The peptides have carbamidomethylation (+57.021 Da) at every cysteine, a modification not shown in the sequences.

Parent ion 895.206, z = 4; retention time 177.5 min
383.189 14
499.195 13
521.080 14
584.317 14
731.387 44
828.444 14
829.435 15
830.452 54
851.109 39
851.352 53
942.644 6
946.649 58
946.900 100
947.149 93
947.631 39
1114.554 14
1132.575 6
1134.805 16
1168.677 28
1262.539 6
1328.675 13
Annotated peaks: 1168.68 = y11 | 1328.68 = y12 +C | 828.44 = y15²⁺ +EVV | 1114.55 = y20²⁺ | 584.32 = b5 | 731.39 = b6 +F | 830.45 = b7 +V | 1132.58 = b11
Proposed sequence: NRVDVFVGTGSFADEQTVEVVCPNGVVEKLNAK 0.90
Modified residues: only the fixed ones; Elemental formula: C155H249N43O52S; Theoretical neutral mass: 3576.7882 Da; Share of listed intensity explained: 29%; Backbone bonds with an ion: 8 of 32; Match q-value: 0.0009; Order not fixed by the main ion series: N1-V5, G8-S11, F12-A13, D14-V18, E19-V21, P23-K33

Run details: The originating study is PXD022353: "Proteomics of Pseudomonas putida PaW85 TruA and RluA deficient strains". Species of origin: Pseudomonas putida KT2440. The sample: strain: PaW85 (KT2440 isogenic); material: whole cells; genotype: wild type; medium: M9 glucose + casamino acids; time: mid-log phase. Digested with trypsin. The measurements were made on LTQ Orbitrap XL.